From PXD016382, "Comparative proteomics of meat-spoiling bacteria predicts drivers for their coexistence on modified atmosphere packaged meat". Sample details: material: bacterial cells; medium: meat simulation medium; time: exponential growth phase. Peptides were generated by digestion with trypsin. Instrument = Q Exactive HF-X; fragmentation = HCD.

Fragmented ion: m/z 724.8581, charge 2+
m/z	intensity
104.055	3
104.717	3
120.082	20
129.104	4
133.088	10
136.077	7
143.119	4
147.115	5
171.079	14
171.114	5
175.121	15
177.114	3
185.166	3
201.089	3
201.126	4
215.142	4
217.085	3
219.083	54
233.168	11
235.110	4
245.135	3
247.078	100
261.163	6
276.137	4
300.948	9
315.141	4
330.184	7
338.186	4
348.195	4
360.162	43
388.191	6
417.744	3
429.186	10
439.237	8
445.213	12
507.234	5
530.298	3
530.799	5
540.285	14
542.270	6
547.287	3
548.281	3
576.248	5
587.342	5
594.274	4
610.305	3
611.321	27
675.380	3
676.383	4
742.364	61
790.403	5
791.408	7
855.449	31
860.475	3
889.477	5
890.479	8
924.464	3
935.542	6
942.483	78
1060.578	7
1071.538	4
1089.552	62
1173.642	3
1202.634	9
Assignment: DMLFSIMATTYR
Certainty: near certain
Mods: none; Precursor error: +12.2 ppm; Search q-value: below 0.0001; Order taken from the database: D1-M2
Matched peaks:
mz,ion
175.121,y1+
338.186,y2+
439.237,y3+
540.285,y4+
611.321,y5+
742.364,y6+
855.449,y7+
942.483,y8+
1089.552,y9+
1202.634,y10+
247.078,b2+
360.162,b3+
507.234,b4+
924.464,y8-H2O+
1071.538,y9-H2O+
219.083,a2+
201.126,SI internal
233.168,LF-CO internal
235.110,FS internal
245.135,ML internal
261.163,LF internal
330.184,LFS-H2O internal
348.195,LFS internal
104.055,M immonium
120.082,F immonium
136.077,Y immonium